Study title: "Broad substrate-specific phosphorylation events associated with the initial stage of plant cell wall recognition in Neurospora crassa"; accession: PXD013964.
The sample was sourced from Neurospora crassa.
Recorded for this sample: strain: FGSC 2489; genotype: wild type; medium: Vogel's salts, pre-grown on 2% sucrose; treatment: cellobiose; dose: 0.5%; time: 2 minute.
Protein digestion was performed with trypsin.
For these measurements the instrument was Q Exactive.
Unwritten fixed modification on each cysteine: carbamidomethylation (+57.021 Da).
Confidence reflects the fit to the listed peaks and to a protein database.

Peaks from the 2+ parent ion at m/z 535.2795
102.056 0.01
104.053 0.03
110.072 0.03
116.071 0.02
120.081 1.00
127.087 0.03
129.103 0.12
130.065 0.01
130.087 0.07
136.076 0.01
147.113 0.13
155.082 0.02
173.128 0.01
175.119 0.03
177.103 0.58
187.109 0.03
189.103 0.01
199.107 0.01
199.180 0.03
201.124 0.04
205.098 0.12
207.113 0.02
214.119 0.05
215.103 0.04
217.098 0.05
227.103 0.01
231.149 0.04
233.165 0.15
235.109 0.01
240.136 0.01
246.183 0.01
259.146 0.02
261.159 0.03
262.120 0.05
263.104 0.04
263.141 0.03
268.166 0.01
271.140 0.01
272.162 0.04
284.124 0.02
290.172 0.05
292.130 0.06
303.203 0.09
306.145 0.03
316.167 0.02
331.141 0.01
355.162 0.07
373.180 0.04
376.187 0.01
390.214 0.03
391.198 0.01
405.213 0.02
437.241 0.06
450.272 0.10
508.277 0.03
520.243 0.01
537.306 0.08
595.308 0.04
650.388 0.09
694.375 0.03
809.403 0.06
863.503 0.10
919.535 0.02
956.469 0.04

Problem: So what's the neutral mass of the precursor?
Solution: It comes to 1068.544 Da, via (m/z − 1.00728) × 2.

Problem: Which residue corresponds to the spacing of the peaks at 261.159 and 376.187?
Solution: For a gap of 115.028, the match is aspartate (D), with residue mass 115.027.

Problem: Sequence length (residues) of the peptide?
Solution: 9 residues in total.

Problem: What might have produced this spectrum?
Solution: IFDVSAFE[+14.0157]K
Assignment confidence: probable
Competing matches: n/a

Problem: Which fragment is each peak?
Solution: 120.081 F immonium | 129.103 y1-H2O+ | 130.087 y1-NH3+ | 147.113 y1+ | 187.109 internal VS | 215.103 internal DV | 233.165 a2+ | 235.109 internal FD-CO | 261.159 b2+ | 263.104 internal FD | 272.162 y2-H2O+ | 290.172 y2+ | 306.145 internal SAF | 376.187 b3+ | 405.213 y7++ | 437.241 y3+ | 508.277 y4+ | 595.308 y5+ | 694.375 y6+ | 809.403 y7+ | 956.469 y8+